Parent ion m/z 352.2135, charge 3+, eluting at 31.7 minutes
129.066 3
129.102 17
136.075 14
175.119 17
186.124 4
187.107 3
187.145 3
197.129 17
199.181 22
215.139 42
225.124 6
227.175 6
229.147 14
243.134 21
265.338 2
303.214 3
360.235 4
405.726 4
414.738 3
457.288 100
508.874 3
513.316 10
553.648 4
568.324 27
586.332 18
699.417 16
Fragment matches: y1 at 175.12, y2 at 303.21, y3 at 360.24, y4 at 457.29, y4²⁺ at 229.15, y5 at 586.33, y6 at 699.42, y7²⁺ at 414.74, b2 at 227.18, y5-H2O at 568.32, y7-H2O²⁺ at 405.73, a2 at 199.18, int GK at 186.12, int LE-CO at 215.14, int LE-H2O at 225.12, int LE at 243.13
Ranked matches:
#1 LLEIEPGKR 99%
PTMs: none
Chemical formula: C47H83N13O14
Precursor mass error: +0.4 ppm
Intensity explained: 80%
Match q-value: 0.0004
Order taken from the database: none

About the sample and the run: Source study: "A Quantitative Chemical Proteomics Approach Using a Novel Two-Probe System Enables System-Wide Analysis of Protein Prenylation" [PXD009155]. Species in the dataset: Homo sapiens and Mus musculus. The proteins had been digested by trypsin. Instrument = Q Exactive.